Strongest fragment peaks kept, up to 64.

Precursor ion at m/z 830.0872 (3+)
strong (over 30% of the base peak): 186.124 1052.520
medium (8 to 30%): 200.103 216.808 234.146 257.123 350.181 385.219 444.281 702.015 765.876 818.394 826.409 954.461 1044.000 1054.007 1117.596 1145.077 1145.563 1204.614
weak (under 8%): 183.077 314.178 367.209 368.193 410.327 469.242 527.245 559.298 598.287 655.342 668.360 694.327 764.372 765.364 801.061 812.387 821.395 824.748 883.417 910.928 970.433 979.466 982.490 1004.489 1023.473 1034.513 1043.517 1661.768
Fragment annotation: y2 +SK 234.15, y4 +PL 444.28, y9 1117.60, y9(2+) 559.30, y10 +S 1204.61, y14(2+) 818.39, y16(2+) +GQ 910.93, y17(2+) +S 954.46, y19(2+) +PV 1052.52, y21(2+) +GK 1145.08, b2 +AQ 200.10, b3 +G 257.12, b4 +K 385.22, b7 +PVS 668.36, b10 +GQE 982.49, y19-18(2+) 1043.52, y19-17(2+) 1044.00, b2-17 183.08, b4-18 367.21, b4-17 368.19, int. GK 186.12, int. PVSGQ 469.24
Putative IDs:
- AQGKPVSGQESSQSPYERQPLSK 0.99
Formula: C105H170N32O38
Monoisotopic mass: 2487.2354 Da
Protein: Protein transport protein Sec31A (Sec31a, Q3UPL0)
Residues: 788-810
Precursor neutral mass: 2487.240 Da

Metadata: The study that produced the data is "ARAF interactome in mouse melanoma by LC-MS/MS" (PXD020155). The sample under study is from Mus musculus. Experimental condition: strain: NRAS-mutated mouse melanoma cells; material: cultured melanoma cells; medium: HAM F-12 with 10% fetal bovine serum; extract: anti-ARAF immunoprecipitation, on-bead tryptic digest. Protein digestion was performed with trypsin. Setup: Q Exactive HF-X, HCD.